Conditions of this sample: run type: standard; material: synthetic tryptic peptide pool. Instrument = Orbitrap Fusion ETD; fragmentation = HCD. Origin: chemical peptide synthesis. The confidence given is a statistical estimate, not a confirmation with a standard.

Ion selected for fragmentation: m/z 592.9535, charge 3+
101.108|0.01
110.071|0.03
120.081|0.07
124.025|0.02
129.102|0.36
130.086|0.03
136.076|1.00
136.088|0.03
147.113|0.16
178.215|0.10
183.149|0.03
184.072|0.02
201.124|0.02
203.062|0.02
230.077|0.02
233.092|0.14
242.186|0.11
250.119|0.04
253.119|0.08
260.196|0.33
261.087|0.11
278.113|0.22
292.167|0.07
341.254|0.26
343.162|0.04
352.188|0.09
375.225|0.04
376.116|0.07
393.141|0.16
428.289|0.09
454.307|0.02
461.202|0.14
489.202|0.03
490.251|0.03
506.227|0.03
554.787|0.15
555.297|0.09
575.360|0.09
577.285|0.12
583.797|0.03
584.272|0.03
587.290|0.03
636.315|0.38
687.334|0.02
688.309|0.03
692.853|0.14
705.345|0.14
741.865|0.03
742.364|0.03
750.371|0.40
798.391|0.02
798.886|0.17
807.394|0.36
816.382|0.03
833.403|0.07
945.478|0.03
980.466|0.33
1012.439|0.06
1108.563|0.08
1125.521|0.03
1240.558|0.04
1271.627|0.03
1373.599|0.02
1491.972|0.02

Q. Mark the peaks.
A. 101.108 imm K, 120.081 imm F, 129.102 y1-H2O, 130.086 y1-NH3, 136.076 imm Y, 147.113 y1, 230.077 int ND, 242.186 y2-H2O, 250.119 a2, 260.196 y2, 261.087 b2-NH3, 278.113 b2, 292.167 int YK, 343.162 int NDL, 375.225 y3, 376.116 b3-NH3, 393.141 b3, 489.202 b4-NH3, 490.251 y4, 506.227 b4, 554.787 y9²⁺, 577.285 y5, 636.315 y10²⁺, 687.334 y6-H2O, 688.309 y6-NH3, 692.853 y11²⁺, 705.345 y6, 741.865 y12-NH3²⁺, 742.364 y12-NH3²⁺ iso1, 750.371 y12²⁺, 798.391 y13-H2O²⁺, 798.886 y13-NH3²⁺, 807.394 y13²⁺, 816.382 y7-NH3, 833.403 y7, 980.466 y8, 1108.563 y9, 1271.627 y10

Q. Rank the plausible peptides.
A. YNDLYKFQQSDDLK - secure, 99%

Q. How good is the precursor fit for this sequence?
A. Expected m/z 592.9528; deviation +1.1 ppm.

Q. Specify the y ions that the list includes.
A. y1, y2, y3, y4, y5, y6, y7, y8, y9, y10, y11, y12 and y13.